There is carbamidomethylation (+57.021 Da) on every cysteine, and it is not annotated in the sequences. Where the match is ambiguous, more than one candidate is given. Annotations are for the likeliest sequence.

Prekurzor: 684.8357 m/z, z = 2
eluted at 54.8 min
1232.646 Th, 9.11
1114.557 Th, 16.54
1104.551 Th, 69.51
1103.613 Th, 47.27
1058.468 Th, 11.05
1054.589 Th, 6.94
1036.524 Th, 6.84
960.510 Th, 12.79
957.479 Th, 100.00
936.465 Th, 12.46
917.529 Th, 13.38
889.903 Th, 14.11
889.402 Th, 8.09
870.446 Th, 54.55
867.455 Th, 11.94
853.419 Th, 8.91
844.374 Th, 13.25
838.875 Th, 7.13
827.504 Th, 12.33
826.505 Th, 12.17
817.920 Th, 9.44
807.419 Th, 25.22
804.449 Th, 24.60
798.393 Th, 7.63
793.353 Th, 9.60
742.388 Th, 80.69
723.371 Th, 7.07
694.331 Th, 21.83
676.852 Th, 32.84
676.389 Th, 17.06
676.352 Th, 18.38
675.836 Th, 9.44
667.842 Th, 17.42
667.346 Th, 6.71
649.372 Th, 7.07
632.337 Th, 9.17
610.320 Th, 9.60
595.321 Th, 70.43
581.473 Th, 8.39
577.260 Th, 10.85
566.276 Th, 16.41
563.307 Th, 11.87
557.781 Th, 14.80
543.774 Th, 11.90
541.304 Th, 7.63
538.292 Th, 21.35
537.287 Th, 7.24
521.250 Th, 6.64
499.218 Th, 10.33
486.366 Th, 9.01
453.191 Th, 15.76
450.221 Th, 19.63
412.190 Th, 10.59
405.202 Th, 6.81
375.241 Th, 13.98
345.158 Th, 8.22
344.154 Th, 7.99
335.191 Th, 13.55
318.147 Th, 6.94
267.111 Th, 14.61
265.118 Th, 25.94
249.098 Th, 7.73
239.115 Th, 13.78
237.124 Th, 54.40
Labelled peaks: a2 237.12, b2 265.12, b3 412.19, b4 499.22, y9-H2O^2 543.77, y5 595.32, y6 742.39, y7-NH3 853.42, y7 870.45, y8 957.48, y9 1104.55
Candidate: TYFSQFGYVTR
Confidence: 0.99
Calculated monoisotopic mass: 1367.6510 Da
Precursor mass error: +4.3 ppm
Share of listed intensity explained: 42%
Bonds covered: 5 of 10
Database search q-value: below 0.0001
From protein: RRM domain-containing protein (BJG266_LOCUS13074, A0A818UZI5)
Protein positions: 24-34
Residues the ladder does not order: T1-Y2, G7-R11

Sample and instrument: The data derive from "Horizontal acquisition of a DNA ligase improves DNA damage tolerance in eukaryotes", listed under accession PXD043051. Sample species: Adineta vaga. Conditions of this sample: material: whole animal soluble protein extract. The digest was prepared with trypsin. The data come from timsTOF Pro.